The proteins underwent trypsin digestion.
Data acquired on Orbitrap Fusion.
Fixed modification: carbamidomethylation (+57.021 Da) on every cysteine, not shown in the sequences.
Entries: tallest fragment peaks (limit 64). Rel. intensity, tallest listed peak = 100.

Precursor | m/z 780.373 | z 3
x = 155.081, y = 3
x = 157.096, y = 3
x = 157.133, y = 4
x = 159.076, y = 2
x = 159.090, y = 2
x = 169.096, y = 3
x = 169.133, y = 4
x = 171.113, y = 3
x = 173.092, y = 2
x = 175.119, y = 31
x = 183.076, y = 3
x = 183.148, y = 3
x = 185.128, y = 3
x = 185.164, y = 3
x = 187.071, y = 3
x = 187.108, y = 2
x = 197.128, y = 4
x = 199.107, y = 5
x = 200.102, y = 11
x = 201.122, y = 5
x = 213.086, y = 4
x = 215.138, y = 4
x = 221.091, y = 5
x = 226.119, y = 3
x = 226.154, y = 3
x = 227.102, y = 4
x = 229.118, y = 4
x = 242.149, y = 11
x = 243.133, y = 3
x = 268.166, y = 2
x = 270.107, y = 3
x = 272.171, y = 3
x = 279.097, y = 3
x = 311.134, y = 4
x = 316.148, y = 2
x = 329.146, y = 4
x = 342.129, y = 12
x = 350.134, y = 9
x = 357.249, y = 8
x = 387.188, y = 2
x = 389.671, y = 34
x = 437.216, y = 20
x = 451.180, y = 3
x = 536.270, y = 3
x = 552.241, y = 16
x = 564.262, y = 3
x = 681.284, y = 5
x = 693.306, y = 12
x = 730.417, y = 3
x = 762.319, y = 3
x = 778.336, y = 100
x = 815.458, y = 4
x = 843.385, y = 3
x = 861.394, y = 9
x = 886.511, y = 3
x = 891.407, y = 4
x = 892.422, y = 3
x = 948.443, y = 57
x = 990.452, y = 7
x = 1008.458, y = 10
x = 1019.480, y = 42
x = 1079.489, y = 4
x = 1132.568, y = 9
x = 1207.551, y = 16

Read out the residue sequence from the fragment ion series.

Precursor m/z 780.373 at 3+ works out to 2338.097 Da neutral mass.

y series, C-terminal residue first, counted from water plus a proton (19.018):
y1 175.119: +156.101 = R
y3 437.216: +262.097 = tentatively D + F, or M + M, order unknown
y4 552.241: +115.025 = D
y5 681.284: +129.043 = E
y6 778.336: +97.052 = P
y7 891.407: +113.071 = L/I
y8 948.443: +57.036 = G
y9 1019.480: +71.037 = A
y10 1132.568: +113.088 = L/I
From the last y ion up to MH+: 1206.54 = an unread stretch

Reading the b ions from the N-terminus, with a proton (1.007) as the start:
b2 221.091: +220.084 = tentatively G + Y, order unknown
b3 350.134: +129.043 = E
b4 451.180: +101.046 = T
b5 564.262: +113.082 = L/I
b6 693.306: +129.044 = E
b? 1008.458: +315.152 = an unread stretch
b? 1079.489: +71.031 = A
b? 1207.551: +128.062 = Q

Reading, N- to C-terminus: {220.084}ETLE{315.152}AQLAGLPED{262.097}R (unresolved stretches are given as masses). I and L are not distinguished.

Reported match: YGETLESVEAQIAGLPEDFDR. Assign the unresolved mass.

YG weighs 220.085, for the gap of 220.084.
SVE weighs 315.143, for the gap of 315.152.
FD weighs 262.095, for the gap of 262.097.
The peptide's calculated mass is 2338.096 Da.

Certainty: very strong, 99%
Annotation:
mz,ion
175.119,y1
437.216,y3
552.241,y4
681.284,y5
778.336,y6
389.671,y6++
891.407,y7
948.443,y8
1019.480,y9
1132.568,y10
221.091,b2
350.134,b3
451.180,b4
564.262,b5
693.306,b6
1008.458,b9
1079.489,b10
1207.551,b11
762.319,b7-H2O
861.394,b8-H2O
990.452,b9-H2O
536.270,a5
157.133,internal IA-CO
159.076,internal GE-CO
169.096,internal SV-H2O
171.113,internal GL
185.128,internal IA
187.071,internal GE
187.108,internal SV
197.128,internal TL-H2O
199.107,internal PE-CO
200.102,internal AQ
201.122,internal VE-CO
215.138,internal TL
227.102,internal PE
229.118,internal VE
242.149,internal QI
243.133,internal LE
268.166,internal GLP
311.134,internal EAQ-H2O
316.148,internal ESV
329.146,internal EAQ
342.129,internal PED
387.188,internal SVEA